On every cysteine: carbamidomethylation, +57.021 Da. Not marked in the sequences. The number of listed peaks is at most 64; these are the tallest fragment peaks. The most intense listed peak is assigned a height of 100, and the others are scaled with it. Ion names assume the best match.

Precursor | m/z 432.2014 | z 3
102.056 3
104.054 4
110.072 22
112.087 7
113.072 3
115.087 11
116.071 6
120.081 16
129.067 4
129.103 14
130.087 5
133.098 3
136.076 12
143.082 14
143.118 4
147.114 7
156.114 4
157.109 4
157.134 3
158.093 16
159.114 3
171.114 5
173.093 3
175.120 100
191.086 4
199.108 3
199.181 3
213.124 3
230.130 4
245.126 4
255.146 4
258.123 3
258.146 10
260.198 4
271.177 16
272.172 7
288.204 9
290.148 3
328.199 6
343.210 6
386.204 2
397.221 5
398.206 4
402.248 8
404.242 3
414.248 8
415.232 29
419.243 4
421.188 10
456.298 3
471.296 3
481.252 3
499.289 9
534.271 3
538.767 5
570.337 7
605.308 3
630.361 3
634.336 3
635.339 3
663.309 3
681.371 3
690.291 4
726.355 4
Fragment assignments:
- y1 +R, 175.120
- y2 +D, 290.148
- y3 +M, 421.188
- y4 +I, 534.271
- y5 +A, 605.308
- y8^2 +RAE, 481.252
- y9^2 +D, 538.767
- b6, 690.291
- y1-18, 157.109
- y1-17, 158.093
- a2, 191.086
- Imm-E, 102.056
- Imm-M, 104.054
- Imm-R-17, 112.087
Candidates, best first:
1) SMDRAEAIMDR, 0.99
Mods: none; Molecular formula: C50H87N17O19S2; Calculated monoisotopic mass: 1293.5806 Da; Precursor error: +1.4 ppm; Bonds covered: 7 of 10; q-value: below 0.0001; Species: Neurospora crassa; Neutral mass: 1293.582 Da; Order not fixed by the main ion series: S1-M2, R4-E6

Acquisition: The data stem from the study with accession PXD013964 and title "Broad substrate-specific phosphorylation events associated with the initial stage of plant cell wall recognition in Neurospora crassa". The biological material was derived from Neurospora crassa. Conditions of this sample: strain: FGSC 2489; genotype: wild type; medium: Vogel's salts, pre-grown on 2% sucrose; treatment: D-xylose; dose: 2 mM; time: 2 minute. Enzyme used for proteolysis: trypsin. For these measurements the instrument was Q Exactive.